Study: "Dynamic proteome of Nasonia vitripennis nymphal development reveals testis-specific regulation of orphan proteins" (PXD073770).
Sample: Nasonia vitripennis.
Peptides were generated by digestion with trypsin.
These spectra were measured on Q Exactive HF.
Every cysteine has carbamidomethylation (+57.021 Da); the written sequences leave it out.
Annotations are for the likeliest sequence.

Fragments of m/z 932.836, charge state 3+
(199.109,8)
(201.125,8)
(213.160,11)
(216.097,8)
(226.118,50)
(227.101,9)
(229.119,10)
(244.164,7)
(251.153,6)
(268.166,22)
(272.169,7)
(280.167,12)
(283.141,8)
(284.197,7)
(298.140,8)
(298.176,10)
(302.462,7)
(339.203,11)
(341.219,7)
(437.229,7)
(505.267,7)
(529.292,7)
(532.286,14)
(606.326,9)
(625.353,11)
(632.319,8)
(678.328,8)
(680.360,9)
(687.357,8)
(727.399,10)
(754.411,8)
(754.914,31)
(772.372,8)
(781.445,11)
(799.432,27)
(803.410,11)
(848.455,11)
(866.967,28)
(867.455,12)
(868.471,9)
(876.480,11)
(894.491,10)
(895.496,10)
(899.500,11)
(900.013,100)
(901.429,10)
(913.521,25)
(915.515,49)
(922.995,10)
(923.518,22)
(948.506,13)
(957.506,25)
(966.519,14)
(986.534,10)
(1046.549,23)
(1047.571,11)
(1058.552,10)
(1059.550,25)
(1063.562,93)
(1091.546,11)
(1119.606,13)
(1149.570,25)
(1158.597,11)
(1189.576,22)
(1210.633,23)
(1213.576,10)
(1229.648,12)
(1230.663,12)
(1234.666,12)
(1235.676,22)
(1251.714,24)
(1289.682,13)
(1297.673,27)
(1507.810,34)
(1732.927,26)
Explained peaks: b3 (268.17); internal-PLS-H2O (280.17); internal-PAN (283.14); internal-APE (298.14); internal-PLS (298.18); b4 (339.20); y10++ (532.29); y5 (625.35); y14++ (754.41); y7 (781.45); y16++ (866.97); y8 (895.50); y9 (966.52); y10-NH3 (1046.55); y10 (1063.56); y11 (1210.63); y23++ (1229.65); y12 (1297.67); y14 (1507.81); y16 (1732.93)
Peptide candidates:
* VAPAPEATILTPQPLSFPANGVQNHVK [90%]
Modifications: none | Monoisotopic mass: 2795.4970 Da | Explained intensity: 32% | Cleavages seen: 11 of 26 | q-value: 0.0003 | Organism: Nasonia vitripennis | Measured neutral mass: 2795.486 Da